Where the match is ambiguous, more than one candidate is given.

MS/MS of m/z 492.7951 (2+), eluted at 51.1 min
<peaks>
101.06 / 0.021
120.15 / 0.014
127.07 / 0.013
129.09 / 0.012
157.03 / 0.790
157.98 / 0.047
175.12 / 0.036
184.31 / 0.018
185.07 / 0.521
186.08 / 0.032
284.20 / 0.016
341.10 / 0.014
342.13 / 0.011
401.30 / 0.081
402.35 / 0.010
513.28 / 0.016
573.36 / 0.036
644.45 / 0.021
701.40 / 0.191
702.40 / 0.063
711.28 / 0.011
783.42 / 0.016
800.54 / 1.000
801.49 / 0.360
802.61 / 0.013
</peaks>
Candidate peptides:
#1 ALVGAGDLIR (confidence 99%)
Theoretical neutral mass: 983.5764 Da
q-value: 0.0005
Protein match: Glucanase (Ccel_0732, B8I7V4)
Measured neutral mass: 983.576 Da
Termini: one end was not made by the enzyme
Residues the ladder does not order: A1-L2, G6-D7
Assigned peaks:
- 800.54: y8
- 157.03: a2 or y1-H2O
- 185.07: b2
- 801.49: y8 isotope
- 701.40: y7
- 401.30: y3
- 702.40: y7 isotope
- 573.36: y5
- 175.12: y1
- 644.45: y6
- 284.20: b3
- 402.35: y3 isotope

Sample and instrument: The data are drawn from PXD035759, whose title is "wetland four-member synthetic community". Sample conditions: organism: Ruminiclostridium cellulolyticum + Desulfovibrio vulgaris + Methanospirillum hungatei + Methanosaeta concilii; strain: H10 + Hildenborough + JF-1 + GP6; material: cells (quad-culture cell pellet); medium: modified VM medium with 10 g/L cellulose. Proteins were proteolysed with trypsin. Precursors were fragmented using HCD; instrument: LTQ Orbitrap Elite. Expect fragment mass errors of up to 0.5 m/z.